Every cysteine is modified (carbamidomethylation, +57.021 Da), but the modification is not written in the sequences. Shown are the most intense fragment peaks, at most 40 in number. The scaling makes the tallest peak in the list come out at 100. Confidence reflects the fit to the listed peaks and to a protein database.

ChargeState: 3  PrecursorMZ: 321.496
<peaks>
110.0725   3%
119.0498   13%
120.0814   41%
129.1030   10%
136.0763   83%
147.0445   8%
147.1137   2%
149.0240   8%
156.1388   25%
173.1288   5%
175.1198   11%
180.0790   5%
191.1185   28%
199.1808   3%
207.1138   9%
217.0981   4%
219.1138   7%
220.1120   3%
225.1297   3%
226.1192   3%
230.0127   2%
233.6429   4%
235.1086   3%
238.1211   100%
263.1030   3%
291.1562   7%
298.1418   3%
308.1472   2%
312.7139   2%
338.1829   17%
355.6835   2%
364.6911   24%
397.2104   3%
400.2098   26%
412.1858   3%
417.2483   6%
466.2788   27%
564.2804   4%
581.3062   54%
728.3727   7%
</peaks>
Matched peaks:
* 175.12 = y1 +R
* 338.18 = y2 +Y
* 466.28 = y3 +K
* 233.64 = y3++
* 581.31 = y4 +D
* 291.16 = y4++
* 728.37 = y5 +F
* 364.69 = y5++
* 400.21 = y6++ +A
* 235.11 = b2 +YA
* 225.13 = y3-NH3++
* 564.28 = y4-NH3
* 355.68 = y5-H2O++
* 217.10 = b2-H2O
* 207.11 = a2
* 191.12 = internal-AF-CO
* 219.11 = internal-AF
* 263.10 = internal-FD
* 120.08 = immonium F
* 136.08 = immonium Y
Best match: YAFDKYR
Match confidence: 99%
Mods: none
Chemical formula: C46H63N11O12
Calculated monoisotopic mass: 961.4658 Da
Source protein: C1GALT1-specific chaperone 1 (C1GALT1C1, Q96EU7)
Location: 128-134
Taxon: Homo sapiens
Order not fixed by the main ion series: none

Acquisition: organism=Homo sapiens. The proteins underwent trypsin digestion. Acquired with HCD fragmentation.